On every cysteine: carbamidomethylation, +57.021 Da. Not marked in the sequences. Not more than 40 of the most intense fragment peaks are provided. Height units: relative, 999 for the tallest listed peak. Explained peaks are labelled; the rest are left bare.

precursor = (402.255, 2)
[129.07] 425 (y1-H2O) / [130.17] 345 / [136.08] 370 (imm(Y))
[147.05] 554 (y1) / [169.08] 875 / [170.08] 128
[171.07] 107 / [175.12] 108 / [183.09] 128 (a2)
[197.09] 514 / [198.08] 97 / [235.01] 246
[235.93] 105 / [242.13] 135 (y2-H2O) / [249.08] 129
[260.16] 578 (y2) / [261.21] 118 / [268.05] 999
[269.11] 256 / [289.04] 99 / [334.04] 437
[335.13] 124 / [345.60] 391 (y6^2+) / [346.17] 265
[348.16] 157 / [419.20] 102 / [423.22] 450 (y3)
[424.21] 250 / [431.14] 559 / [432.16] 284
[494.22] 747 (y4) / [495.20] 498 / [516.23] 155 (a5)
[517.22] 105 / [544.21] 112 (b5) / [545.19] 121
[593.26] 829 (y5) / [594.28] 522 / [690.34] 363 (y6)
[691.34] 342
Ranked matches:
1. IPVAYLK (99%)
PTMs: none
Molecular formula: C40H66N8O9
Calculated monoisotopic mass: 802.4953 Da
Backbone bonds with an ion: 6 of 6
Precursor neutral mass: 802.495 Da
Stretches of unproven order: none

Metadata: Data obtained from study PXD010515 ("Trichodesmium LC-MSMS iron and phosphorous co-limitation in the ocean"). Taxon: Trichodesmium erythraeum IMS101. The sample: strain: IMS101. The proteins had been digested by trypsin. The experiment used Orbitrap Fusion as its mass spectrometer. Low-resolution MS/MS; allow 0.5 m/z on fragment masses.